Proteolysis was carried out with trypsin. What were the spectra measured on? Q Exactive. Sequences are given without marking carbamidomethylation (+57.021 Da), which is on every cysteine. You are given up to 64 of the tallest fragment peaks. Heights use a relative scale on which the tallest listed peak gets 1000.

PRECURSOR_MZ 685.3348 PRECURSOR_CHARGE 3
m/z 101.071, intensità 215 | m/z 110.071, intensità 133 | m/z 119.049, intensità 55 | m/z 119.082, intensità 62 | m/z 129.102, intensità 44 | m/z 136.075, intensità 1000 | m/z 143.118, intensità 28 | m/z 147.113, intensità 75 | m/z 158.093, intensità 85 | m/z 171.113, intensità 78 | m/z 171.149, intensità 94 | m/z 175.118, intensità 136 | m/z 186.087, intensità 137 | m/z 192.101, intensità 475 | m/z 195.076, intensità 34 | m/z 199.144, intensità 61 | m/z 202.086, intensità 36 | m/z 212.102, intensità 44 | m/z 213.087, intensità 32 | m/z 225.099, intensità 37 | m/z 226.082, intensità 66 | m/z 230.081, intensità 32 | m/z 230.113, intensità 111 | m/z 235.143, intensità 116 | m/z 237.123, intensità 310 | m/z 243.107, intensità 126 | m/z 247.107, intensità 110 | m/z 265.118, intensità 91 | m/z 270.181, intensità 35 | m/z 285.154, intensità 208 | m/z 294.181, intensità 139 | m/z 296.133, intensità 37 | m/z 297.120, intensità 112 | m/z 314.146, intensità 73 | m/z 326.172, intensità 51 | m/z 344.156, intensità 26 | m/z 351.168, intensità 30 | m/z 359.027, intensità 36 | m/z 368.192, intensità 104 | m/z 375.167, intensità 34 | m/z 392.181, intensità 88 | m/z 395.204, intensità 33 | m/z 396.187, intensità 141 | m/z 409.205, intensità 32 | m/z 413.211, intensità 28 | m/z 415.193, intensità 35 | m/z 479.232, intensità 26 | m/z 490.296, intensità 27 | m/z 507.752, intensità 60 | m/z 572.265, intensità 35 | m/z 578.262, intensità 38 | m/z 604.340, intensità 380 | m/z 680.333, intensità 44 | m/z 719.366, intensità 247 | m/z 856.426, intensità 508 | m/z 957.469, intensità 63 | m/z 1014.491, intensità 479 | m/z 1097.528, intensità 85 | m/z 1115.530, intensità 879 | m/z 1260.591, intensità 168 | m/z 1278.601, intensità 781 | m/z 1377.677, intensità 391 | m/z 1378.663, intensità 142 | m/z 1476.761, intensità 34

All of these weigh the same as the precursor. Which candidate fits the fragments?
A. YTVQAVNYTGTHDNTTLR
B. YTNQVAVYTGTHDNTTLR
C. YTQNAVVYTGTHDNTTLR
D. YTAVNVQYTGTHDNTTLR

C fits best. b and y ion matches: 13 for A, 14 for B, 16 for C and 13 for D.

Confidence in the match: 99%
Peak annotations: 101.071 imm(Q), 110.071 imm(H), 136.075 imm(Y), 143.118 internal AV-28, 158.093 y1-17, 171.113 internal AV, 171.149 internal VV-28, 175.118 y1, 186.087 internal NA, 199.144 internal VV, 212.102 internal TQ-18, 230.113 internal TQ, 237.123 a2, 243.107 internal QN, 247.107 b2-18, 265.118 b2, 270.181 internal AVV, 285.154 internal NAV, 296.133 internal GTH, 314.146 internal QNA, 344.156 internal TQN, 375.167 b3-18, 413.211 internal QNAV, 415.193 internal TQNA, 479.232 y8(2+), 490.296 y4, 507.752 y9(2+), 578.262 b5, 604.340 y5, 680.333 y12-18(2+), 719.366 y6, 856.426 y7, 957.469 y8, 1014.491 y9, 1097.528 b10, 1115.530 y10, 1260.591 y11-18, 1278.601 y11, 1377.677 y12, 1476.761 y13